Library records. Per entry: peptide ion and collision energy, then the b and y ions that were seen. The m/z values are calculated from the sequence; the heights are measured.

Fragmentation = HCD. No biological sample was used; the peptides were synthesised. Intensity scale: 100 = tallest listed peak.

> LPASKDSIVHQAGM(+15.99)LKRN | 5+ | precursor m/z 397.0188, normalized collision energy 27
133.06	4	y1
211.14	5	b2
265.67	5	y4++
289.16	14	y2
339.19	4	y5++
350.19	7	b7++
357.52	55	y9+++
367.70	14	y6++
369.21	11	b4
390.55	30	y10+++
403.22	32	y7++
417.26	18	y3
428.24	14	y11+++
457.25	36	y12+++
467.25	50	y8++
495.59	27	y13+++
530.34	16	y4
535.78	100	y9++
538.29	29	y14+++
567.30	71	y15+++
585.31	62	y10++
590.98	57	y16+++
641.86	7	y11++
677.38	4	y5
685.37	16	y12++
699.37	16	b7
734.40	21	y6
742.89	34	y13++
805.43	14	y7
806.93	4	y14++
933.49	9	y8
934.49	4	y17++
1070.55	2	y9

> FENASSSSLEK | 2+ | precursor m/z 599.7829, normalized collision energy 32
277.12	63	b2
391.16	27	b3
462.20	9	b4
476.27	7	y4
563.30	12	y5
636.26	4	b6
650.34	20	y6
737.37	48	y7
808.40	31	y8
922.45	100	y9
1051.49	17	y10

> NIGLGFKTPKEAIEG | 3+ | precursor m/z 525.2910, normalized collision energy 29
205.08	10	y2
228.13	46	b2
285.16	17	b3
318.17	3	y3
372.20	2	y7++
398.24	3	b4
455.26	1	b5
486.77	4	y9++
560.31	2	y10++
588.82	9	y11++
593.33	1	b11++
602.33	1	b6
628.85	7	b12++
645.36	6	y12++
646.34	2	y6
673.87	100	y13++
685.40	4	b13++
730.42	6	b7
743.39	9	y7
749.92	1	b14++
831.47	2	b8
844.44	6	y8
972.54	17	y9

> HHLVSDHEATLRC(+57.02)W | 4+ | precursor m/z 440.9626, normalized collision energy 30
138.07	6	b2++
194.61	4	b3++
205.10	22	y1
244.14	9	b4++
275.13	100	b2
276.14	22	b7+++
287.66	3	b5++
317.66	2	y4++
319.15	29	b8+++
342.83	9	b9+++
345.17	9	b6++
365.13	15	y2
388.21	56	b3
413.70	37	b7++
414.21	21	b11+++
466.24	8	b12+++
478.22	27	b8++
487.28	8	b4
513.74	20	b9++
519.58	2	b13+++
521.23	54	y3
536.75	23	y8++
564.27	8	b10++
574.31	4	b5
634.31	46	y4
637.78	45	y10++
687.32	13	y11++
689.34	31	b6
735.36	48	y5
743.86	3	y12++
806.40	47	y6
826.40	4	b7
935.44	21	y7

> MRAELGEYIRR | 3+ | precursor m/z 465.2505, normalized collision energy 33
175.12	100	y1
288.15	8	b2
304.19	69	y4++
397.22	15	y6++
444.30	8	y3
453.76	46	y7++
488.23	69	b4
518.28	46	y8++
553.80	100	y9++
601.31	15	b5
610.32	23	b10++
658.33	38	b6
787.38	46	b7
950.44	8	b8

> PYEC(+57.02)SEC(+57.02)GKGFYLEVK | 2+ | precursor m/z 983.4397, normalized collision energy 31
147.11	56	y1
246.18	100	y2
261.12	100	b2
375.22	35	y3
390.17	90	b3
488.31	39	y4
550.20	38	b4
584.72	6	b10++
600.81	3	y10++
637.23	14	b5
651.37	32	y5
658.26	3	b11++
665.33	2	y11++
708.85	4	y12++
739.79	8	b12++
766.27	26	b6
788.86	21	y13++
798.44	12	y6
853.38	31	y14++
855.46	52	y7
860.85	14	b14++
910.39	9	b15++
926.30	19	b7
934.91	28	y15++
1040.58	33	y9
1111.42	20	b9
1168.44	11	b10
1200.61	30	y10
1315.51	14	b11
1329.65	15	y11
1416.68	32	y12
1478.57	11	b12
1576.71	26	y13
1591.66	9	b13
1705.76	14	y14
1720.70	12	b14
1868.82	2	y15

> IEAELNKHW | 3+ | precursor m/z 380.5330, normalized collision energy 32
205.10	25	y1
243.13	100	b2
292.65	2	y4++
314.17	6	b3
342.16	100	y2
349.19	14	y5++
413.71	15	y6++
443.21	1	b4
449.23	16	y7++
468.25	1	b8++
470.25	14	y3
513.75	7	y8++
584.29	29	y4
697.38	30	y5
826.42	36	y6
897.46	5	y7

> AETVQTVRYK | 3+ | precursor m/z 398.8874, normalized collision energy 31
147.11	13	y1
201.09	38	b2
283.18	2	y4++
302.13	3	b3
310.18	6	y2
333.70	5	y5++
397.73	25	y6++
447.26	19	y7++
466.28	14	y3
497.79	24	y8++
562.31	7	y9++
565.35	18	y4
666.39	67	y5
794.45	100	y6
893.52	7	y7

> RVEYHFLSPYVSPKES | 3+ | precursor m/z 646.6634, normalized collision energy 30
235.09	2	y2
343.17	86	b5++
363.19	9	y3
385.22	8	b3
416.71	100	b6++
453.73	30	y8++
460.24	42	y4
473.25	36	b7++
497.25	7	y9++
516.77	65	b8++
547.27	25	y5
548.28	20	b4
565.29	11	b9++
627.32	2	y11++
646.34	30	y6
646.82	38	b10++
685.34	55	b5
696.36	18	b11++
739.88	19	b12++
777.39	2	y13++
809.40	10	y7
832.41	10	b6
906.46	43	y8
945.49	16	b7
993.49	30	y9
1032.53	23	b8
1106.57	14	y10
1253.64	3	y11
1292.64	2	b10

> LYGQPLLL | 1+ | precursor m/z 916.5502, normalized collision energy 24
245.19	3	y2
277.15	6	b2
334.18	1	b3
455.32	100	y4
462.23	19	b4
559.29	4	b5
583.38	3	y5
640.40	6	y6
672.37	29	b6
785.46	63	b7
803.47	2	y7